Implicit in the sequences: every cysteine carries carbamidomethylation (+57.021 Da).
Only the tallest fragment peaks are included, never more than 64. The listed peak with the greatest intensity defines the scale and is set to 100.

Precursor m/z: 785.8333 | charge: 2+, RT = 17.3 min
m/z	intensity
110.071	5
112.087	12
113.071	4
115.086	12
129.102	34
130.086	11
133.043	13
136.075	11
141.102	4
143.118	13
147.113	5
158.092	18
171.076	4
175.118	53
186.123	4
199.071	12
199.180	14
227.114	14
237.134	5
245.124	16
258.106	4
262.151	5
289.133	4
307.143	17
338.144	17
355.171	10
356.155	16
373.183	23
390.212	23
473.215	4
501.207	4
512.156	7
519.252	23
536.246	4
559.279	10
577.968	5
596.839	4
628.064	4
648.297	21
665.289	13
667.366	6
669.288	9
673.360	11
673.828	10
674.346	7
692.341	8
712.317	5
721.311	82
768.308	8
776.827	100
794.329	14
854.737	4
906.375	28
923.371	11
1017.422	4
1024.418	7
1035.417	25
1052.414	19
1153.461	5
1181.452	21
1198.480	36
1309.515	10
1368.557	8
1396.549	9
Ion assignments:
ion	m/z
y1	175.118
y2	262.151
y3	390.212
y4	519.252
y5	648.297
y7	906.375
y8	1035.417
y9	1198.480
y11^2	721.311
b3	373.183
b4	536.246
b5	665.289
b6	794.329
b7	923.371
b8	1052.414
b9	1181.452
b10	1309.515
b11	1396.549
y1-17	158.092
y2-17	245.124
y8-18	1017.422
y10-17^2	669.288
b2-18	199.071
b3-18	355.171
b3-17	356.155
a8	1024.418
a9	1153.461
a11	1368.557
precursor-18^2	776.827
int EQ	258.106
R-17 immonium	112.087
Y immonium	136.075
Likeliest peptide: ESRYEEEEEQSR - 99%
Mods: none; Formula: C62H95N19O29; Bonds covered: 10 of 11; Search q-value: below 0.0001; Species: Homo sapiens; Observed mass: 1569.652 Da

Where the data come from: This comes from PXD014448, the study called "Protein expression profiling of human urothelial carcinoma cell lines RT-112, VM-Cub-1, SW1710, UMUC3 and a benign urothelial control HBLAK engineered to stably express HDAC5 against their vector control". Sample source (organism): Homo sapiens. Experimental condition: strain: UM-UC-3; material: cultured cells; genotype: empty vector control; health: urothelial carcinoma; medium: DMEM GlutaMAX with 10% fetal calf serum. The proteins underwent trypsin digestion. Data were collected with HCD fragmentation on Q Exactive.